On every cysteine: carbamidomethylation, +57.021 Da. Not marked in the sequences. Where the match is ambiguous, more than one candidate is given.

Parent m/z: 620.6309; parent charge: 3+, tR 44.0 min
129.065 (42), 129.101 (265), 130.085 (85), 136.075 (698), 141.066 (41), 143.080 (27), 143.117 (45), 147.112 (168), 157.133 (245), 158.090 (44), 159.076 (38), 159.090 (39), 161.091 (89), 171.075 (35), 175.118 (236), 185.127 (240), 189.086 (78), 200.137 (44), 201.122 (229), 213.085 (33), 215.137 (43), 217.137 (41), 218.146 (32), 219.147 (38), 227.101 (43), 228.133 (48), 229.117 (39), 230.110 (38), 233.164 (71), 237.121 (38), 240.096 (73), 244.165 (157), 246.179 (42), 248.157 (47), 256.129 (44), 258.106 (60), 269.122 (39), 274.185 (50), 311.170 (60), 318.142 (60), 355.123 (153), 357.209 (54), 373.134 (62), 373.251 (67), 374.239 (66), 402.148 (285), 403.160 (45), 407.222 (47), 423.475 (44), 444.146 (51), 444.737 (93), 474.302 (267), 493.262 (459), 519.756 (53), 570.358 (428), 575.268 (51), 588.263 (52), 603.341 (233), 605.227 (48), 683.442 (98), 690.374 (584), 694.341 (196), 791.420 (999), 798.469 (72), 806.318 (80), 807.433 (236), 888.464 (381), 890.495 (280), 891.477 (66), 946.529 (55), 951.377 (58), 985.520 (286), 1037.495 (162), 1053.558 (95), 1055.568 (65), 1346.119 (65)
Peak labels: 175.118 y1 +R; 274.185 y2 +V; 373.251 y3 +V; 474.302 y4 +T; 603.341 y5 +E; 690.374 y6 +S; 791.420 y7 +T; 890.495 y8 +V; 1053.558 y9 +Y; 159.076 b2 +GT; 806.318 b7; 158.090 y1-NH3; 141.066 b2-H2O; 269.122 b3-H2O; 951.377 b8-H2O; 355.123 internal EQD-H2O; 373.134 internal EQD; 136.075 immonium Y
Candidate peptides:
  GTQEQDFYVTSETVVR via the M+1 peak: highly likely, 90%
Mods: none
Share of listed intensity explained: 40%
Bond coverage: 10 of 15
Observed mass: 1858.871 Da (M+1 peak)
Residues the ladder does not order: G1-T2, Q3-F7

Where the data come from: The origin of the sample is Homo sapiens. The sample: material: urine; method: MStern blot, Q Exactive, 75 min gradient, DDA. Peptides were generated by digestion with trypsin. Ions fragmented via HCD.